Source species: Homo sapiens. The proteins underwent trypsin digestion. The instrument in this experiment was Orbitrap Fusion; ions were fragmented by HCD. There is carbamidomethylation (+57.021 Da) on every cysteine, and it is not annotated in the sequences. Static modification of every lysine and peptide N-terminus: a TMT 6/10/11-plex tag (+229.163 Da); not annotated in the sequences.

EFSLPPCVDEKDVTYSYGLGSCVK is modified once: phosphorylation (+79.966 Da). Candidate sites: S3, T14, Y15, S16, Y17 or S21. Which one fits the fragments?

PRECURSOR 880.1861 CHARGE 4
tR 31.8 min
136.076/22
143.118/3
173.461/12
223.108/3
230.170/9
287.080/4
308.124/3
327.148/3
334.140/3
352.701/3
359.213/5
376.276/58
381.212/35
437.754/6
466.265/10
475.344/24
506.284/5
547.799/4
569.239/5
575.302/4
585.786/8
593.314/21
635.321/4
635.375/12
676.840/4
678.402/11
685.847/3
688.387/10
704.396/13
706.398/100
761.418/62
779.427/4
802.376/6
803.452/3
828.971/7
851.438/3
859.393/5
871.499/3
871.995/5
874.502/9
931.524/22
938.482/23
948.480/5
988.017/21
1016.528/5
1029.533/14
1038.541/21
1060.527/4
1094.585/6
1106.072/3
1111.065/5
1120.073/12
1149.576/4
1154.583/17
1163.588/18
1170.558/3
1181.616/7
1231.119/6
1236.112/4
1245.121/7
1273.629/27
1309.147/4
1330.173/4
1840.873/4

Placement on S21 fits y4+ at 802.376, b17++ at 1245.121 and b18++ at 1273.629; placement on Y17 does not. S21, not S16, is consistent with b16++ at 1163.588, b17++ at 1245.121 and b18++ at 1273.629. The ions b15++ at 1120.073, b16++ at 1163.588 and b18++ at 1273.629 fit S21 and not Y15. It sits on S21: EFSLPPCVDEKDVTYSYGLGS[Phospho]CVK.

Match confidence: 0.99
Peak labels: 706.398 b4+, 761.418 y5-H3PO4+, 376.276 y1+, 381.212 y5-H3PO4++, 1273.629 b18++, 475.344 y2+, 938.482 b12++, 136.076 imm Y, 931.524 y7-H3PO4+, 593.314 b3+, 1038.541 b14++, 988.017 b13++, 1163.588 b16++, 1154.583 b16-H2O++, 1029.533 b14-H2O++, 704.396 y4-H3PO4+, 1120.073 b15++, 635.375 y3+, 678.402 a4+, 688.387 b4-H2O+, 466.265 y7-H3PO4++, 874.502 y6-H3PO4+, 230.170 tag ion, 1181.616 y9-H3PO4+, 1245.121 b17++, 437.754 y6-H3PO4++, 802.376 y4+, 1094.585 y8-H3PO4+, 859.393 y5+, 569.239 int PPCVD, 506.284 b2+, 1111.065 b15-H2O++, 359.213 b1+, 575.302 b3-H2O+, 1236.112 b17-H2O++, 1060.527 b7+, 1309.147 y19-H3PO4++, 1330.173 b19++, 547.799 y8-H3PO4++, 352.701 y4-H3PO4++, 803.452 b5+, 308.124 int SYG